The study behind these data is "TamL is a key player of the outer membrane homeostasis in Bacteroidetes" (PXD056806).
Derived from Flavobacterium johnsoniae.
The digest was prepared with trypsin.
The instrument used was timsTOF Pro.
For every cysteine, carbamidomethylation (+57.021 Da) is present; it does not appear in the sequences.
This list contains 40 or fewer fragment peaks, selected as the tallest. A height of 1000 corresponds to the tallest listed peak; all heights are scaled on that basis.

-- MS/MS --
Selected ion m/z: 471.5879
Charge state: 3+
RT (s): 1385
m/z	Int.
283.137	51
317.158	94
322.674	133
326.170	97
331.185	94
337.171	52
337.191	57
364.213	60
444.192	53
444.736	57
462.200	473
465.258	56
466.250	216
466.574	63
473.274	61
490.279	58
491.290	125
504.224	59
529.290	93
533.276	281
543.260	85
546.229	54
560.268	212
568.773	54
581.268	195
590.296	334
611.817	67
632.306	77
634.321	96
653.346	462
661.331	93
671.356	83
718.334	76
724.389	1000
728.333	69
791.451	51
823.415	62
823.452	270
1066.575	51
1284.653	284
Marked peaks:
444.192,b4-H2O
462.200,b4
490.279,y4
568.773,b10-NH3++
590.296,b5
634.321,y11-NH3++
653.346,y5
671.356,b6-H2O
724.389,y6
823.452,y7
1066.575,y9
1284.653,y11
Best match: KSMDKVAYETLK
Assignment confidence: 0.99
Not ruled out: nothing close
Modified residues: none | Elemental formula: C62H105N15O20S | Mass error: +2.7 ppm | Cleavages seen: 7 of 11 | Source protein: YceI-like domain-containing protein (SAMN05444388_101123, A0A1M5FVS6) | Position in protein: 87-98 | Neutral mass: 1411.742 Da | Residues whose order the peaks leave open: S2-M3, E9-K12